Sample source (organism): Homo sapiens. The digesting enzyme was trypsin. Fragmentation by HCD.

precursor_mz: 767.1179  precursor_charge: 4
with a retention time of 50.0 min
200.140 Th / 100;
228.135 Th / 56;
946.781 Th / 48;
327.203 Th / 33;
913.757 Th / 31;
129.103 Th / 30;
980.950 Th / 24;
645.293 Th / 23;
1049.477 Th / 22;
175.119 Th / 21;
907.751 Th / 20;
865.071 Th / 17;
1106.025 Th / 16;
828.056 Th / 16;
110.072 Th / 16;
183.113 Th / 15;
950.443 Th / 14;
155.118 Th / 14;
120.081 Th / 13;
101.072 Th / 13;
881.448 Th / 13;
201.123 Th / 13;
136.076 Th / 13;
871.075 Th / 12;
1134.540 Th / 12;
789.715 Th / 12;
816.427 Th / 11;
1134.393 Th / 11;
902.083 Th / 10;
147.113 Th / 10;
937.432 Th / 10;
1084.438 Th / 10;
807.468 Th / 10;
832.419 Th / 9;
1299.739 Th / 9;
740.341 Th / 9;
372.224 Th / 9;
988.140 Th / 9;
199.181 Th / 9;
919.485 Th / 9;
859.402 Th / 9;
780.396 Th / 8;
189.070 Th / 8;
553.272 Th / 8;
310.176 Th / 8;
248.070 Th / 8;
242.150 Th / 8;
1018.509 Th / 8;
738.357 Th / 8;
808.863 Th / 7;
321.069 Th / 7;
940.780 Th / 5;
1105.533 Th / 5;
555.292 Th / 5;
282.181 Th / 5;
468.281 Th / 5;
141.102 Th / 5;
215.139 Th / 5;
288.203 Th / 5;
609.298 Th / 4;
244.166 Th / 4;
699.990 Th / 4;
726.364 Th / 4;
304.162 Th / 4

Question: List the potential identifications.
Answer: NLVEQDGVLHSSGLHMDQSHTQVSQYR (very high, 99%)

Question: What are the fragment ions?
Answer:
- Q immonium, 101.072
- H immonium, 110.072
- Y immonium, 136.076
- y1, 175.119
- a2, 200.140
- b2, 228.135
- b3-NH3, 310.176
- b3, 327.203
- y4, 553.272
- y18+++, 699.990
- y12++, 740.341
- y6, 780.396
- y21+++, 789.715
- y13++, 808.863
- y22+++, 828.056
- y7, 881.448
- y24+++, 913.757
- y16++, 937.432
- y25+++, 946.781
- b18++, 980.950
- y8, 1018.509
- y18++, 1049.477
- y9, 1105.533
- y19++, 1106.025
- b21-H2O++, 1134.540

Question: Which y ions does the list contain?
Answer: y1, y4, y6, y7, y8, y9, y12, y13, y16, y18, y19, y21, y22, y24 and y25.

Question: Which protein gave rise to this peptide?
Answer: TOX high mobility group box family member 3 (TOX3, O15405), residues 121 to 147.